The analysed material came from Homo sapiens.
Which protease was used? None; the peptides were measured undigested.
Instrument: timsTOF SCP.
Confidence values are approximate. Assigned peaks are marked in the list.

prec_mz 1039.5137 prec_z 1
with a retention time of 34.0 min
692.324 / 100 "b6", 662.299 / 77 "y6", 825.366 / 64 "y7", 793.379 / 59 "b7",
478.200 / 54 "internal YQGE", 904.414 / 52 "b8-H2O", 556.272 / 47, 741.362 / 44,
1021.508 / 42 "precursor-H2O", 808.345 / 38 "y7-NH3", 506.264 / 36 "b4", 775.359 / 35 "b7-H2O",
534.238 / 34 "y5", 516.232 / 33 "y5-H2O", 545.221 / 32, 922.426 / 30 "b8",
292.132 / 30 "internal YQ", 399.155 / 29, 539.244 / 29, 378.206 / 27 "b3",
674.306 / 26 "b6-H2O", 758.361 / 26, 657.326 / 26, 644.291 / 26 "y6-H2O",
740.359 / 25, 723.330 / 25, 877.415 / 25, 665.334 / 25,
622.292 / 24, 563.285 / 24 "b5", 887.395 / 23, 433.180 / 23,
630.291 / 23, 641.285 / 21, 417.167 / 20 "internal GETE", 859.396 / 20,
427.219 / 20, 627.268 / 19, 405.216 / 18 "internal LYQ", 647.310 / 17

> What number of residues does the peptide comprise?
Peptide length = 9 residues.

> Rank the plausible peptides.
TLYQGETEV (0.99)